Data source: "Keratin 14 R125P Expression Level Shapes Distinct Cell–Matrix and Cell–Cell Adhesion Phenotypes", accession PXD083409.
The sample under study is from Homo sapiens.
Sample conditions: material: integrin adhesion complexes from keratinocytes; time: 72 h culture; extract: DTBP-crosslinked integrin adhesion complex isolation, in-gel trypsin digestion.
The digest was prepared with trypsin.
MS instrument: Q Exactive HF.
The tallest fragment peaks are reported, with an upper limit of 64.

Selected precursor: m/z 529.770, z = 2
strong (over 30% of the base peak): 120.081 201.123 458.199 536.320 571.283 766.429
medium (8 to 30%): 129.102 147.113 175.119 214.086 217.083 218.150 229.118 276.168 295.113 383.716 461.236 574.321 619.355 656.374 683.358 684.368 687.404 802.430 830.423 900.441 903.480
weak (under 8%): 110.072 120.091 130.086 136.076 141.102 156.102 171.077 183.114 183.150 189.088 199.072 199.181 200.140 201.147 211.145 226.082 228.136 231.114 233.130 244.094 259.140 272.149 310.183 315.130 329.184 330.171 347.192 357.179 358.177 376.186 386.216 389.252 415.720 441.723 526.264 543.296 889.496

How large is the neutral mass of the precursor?
Take the m/z, subtract 1.00728, multiply what remains by 2, and you get 1057.525 Da.

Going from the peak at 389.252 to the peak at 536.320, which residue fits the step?
A residue mass of 147.068, that of phenylalanine (F), matches the observed gap of 147.068.

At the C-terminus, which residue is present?
R = arginine.

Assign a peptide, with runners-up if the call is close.
DIFM(ox)FITR (confidence 99%)

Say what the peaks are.
y1 +R	175.119
y2 +T	276.168
y3 +I	389.252
y4 +F	536.320
y5 +M(ox)	683.358
y6 +F	830.423
y6^2+	415.720
b2 +DI	229.118
b3 +F	376.186
y2-NH3	259.140
y5-CH4SO	619.355
y6-CH4SO	766.429
y6-CH4SO^2+	383.716
b3-H2O	358.177
a2	201.123
immonium F	120.081

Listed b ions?
b2 and b3.

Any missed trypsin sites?
Count: 0.